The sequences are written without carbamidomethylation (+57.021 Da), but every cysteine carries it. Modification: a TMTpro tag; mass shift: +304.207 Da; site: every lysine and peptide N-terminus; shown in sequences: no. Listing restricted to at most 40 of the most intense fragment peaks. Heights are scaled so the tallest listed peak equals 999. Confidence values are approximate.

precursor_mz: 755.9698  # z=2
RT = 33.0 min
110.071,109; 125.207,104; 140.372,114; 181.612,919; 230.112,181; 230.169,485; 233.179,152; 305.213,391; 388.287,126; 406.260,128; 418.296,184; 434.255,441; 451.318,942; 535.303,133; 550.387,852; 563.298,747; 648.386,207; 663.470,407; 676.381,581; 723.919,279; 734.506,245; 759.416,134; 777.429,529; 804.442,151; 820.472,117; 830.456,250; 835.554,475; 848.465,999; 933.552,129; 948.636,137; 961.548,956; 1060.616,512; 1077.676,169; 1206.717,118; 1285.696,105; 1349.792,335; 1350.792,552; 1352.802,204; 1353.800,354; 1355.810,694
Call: EEITAIVK [99%]
Modifications: only the fixed ones
Calculated monoisotopic mass: 1509.9263 Da
Precursor mass error: -0.9 ppm
Cleavages seen: 7 of 7
Taxon: Homo sapiens
Observed mass: 1509.925 Da
Residues whose order the peaks leave open: none
Assigned peaks:
whole tag: 305.21
a1: 406.26
b1: 434.26
y1: 451.32
a2: 535.30
y2: 550.39
b2: 563.30
a3: 648.39
y3: 663.47
b3: 676.38
y4: 734.51
b4-H2O: 759.42
b4: 777.43
a5: 820.47
b5-H2O: 830.46
y5: 835.55
b5: 848.47
a6: 933.55
y6: 948.64
b6: 961.55
b7: 1060.62
y7: 1077.68

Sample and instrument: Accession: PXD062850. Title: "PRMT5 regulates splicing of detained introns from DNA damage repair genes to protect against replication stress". organism=Homo sapiens. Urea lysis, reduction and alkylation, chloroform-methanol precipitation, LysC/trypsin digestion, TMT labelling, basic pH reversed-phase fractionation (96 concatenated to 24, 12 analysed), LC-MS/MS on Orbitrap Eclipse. Sample details: material: Merkel cell carcinoma cells. Proteolytic enzyme: trypsin. Spectra were acquired by HCD fragmentation; the instrument was Orbitrap Eclipse.